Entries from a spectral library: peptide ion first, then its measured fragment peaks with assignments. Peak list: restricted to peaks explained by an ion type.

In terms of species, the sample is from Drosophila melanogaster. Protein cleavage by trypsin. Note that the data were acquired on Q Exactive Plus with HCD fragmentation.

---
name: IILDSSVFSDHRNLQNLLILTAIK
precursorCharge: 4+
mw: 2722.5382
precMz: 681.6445
mz_values: [199.181,201.123,227.175,229.118,260.197,432.282,545.366,658.450,666.049,728.083,757.094,771.534,795.436,824.007,833.131,870.825,881.521,920.471,925.036,977.013,990.061,998.570,998.662,1033.555,1048.104,1091.620,1135.137,1192.650]
intensity_values: [100.00,5.72,38.26,10.88,6.68,6.88,8.47,11.80,4.79,4.55,20.62,12.29,23.67,23.12,79.39,10.38,6.45,17.92,23.00,14.17,4.36,47.49,5.92,6.30,11.83,8.17,12.44,13.01]
assignment: ["a2","internal-LD-CO","b2","internal-LD","y2","y4","y5","y6","y17+++","y19+++","y20+++","y7","y21+++","y14++","y22+++","y23+++","y15++","b16++","y16++","b17++","y17-NH3++","y17++","y9","b18++","y18++","y19++","y20++","y21++"]
Match confidence: very strong

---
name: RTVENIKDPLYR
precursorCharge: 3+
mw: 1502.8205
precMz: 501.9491
mz_values: [136.076,175.119,201.123,274.663,357.223,396.223,451.266,469.756,470.250,478.762,486.266,495.943,496.276,496.607,531.292,548.319,600.310,663.346,685.399,696.369,713.394,791.442]
intensity_values: [15.71,21.20,4.73,15.08,5.77,7.95,4.60,8.09,5.63,40.86,14.66,4.73,6.52,7.15,5.11,100.00,42.30,33.44,25.80,5.32,31.96,14.24]
assignment: ["imm. Y","y1","internal-TV","y4++","b3","y6++","y3","b8-H2O++","b8-NH3++","b8++","b4","precursor-H2O+++","precursor-NH3+++","precursor-NH3+++ isotope","y4-NH3","y4","b5","y5","a6","b6-NH3","b6","y6"]
Match confidence: very strong